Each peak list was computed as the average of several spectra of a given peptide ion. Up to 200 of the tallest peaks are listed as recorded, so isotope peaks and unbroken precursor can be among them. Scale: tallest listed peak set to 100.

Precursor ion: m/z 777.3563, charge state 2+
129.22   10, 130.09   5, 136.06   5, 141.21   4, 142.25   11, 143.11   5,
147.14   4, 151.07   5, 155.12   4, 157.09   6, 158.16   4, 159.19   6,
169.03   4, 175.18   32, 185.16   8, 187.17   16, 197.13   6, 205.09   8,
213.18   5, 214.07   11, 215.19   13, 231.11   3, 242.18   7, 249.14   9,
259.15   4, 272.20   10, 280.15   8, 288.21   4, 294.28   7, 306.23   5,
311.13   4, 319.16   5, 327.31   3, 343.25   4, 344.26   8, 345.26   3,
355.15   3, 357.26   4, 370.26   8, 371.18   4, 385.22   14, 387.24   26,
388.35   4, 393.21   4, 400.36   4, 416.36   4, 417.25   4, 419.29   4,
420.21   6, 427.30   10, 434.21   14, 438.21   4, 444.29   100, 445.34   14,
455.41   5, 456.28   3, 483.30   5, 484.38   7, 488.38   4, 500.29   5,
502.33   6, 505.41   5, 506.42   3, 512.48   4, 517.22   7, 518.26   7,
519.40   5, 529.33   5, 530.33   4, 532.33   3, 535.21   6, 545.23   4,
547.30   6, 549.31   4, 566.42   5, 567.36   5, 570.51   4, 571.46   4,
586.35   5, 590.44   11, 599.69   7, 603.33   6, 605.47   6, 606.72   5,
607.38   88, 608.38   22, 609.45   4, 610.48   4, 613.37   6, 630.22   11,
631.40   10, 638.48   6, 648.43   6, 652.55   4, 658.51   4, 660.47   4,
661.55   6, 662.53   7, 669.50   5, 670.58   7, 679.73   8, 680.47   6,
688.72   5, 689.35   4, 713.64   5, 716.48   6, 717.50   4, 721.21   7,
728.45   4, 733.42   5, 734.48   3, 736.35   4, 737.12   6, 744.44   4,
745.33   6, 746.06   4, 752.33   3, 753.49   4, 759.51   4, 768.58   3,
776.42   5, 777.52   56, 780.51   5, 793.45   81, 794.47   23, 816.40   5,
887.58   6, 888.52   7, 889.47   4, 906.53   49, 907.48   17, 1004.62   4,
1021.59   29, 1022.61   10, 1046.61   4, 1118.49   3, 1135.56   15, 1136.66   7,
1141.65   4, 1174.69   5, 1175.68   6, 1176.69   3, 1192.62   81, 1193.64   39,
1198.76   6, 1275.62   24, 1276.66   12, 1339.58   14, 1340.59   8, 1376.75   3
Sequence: ITM[Oxidation]GNDLWYGPDR (99%)
Modified residues: oxidation on M3
Formula: C68H100N18O22S
Matched intensity: 52%
Bonds covered: 10 of 12
Stretches of unproven order: I1-T2, P11-D12
Annotated peaks:
- y1 +R, 175.18
- y3 +PD, 387.24
- y4 +G, 444.29
- y5 +Y, 607.38
- y6 +W, 793.45
- y7 +L, 906.53
- y8 +D, 1021.59
- y9 +N, 1135.56
- y10 +G, 1192.62
- y11 +M[Oxidation], 1339.58
- b2 +IT, 215.19
- b4 +M[Oxidation]G, 419.29
- y2-H2O, 272.20
- y3-NH3, 370.26
- y4-NH3, 427.30
- y7-H2O, 888.52
- b2-H2O, 197.13
- b3-H2O, 344.26
- b6-H2O, 630.22
- b7-NH3, 744.44
- a2, 187.17
- imm. Y, 136.06
- imm. W, 159.19
- y3 isotope, 388.35
- y4 isotope, 445.34
- y5 isotope, 608.38
- y6 isotope, 794.47
- y7 isotope, 907.48
- y8 isotope, 1022.61
- y9 isotope, 1136.66
- y10 isotope, 1193.64
- y11 isotope, 1340.59

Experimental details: The sample comes from Zea mays. Which fragmentation method? HCD. Fragments were measured at unit resolution, so match them within 0.5 m/z.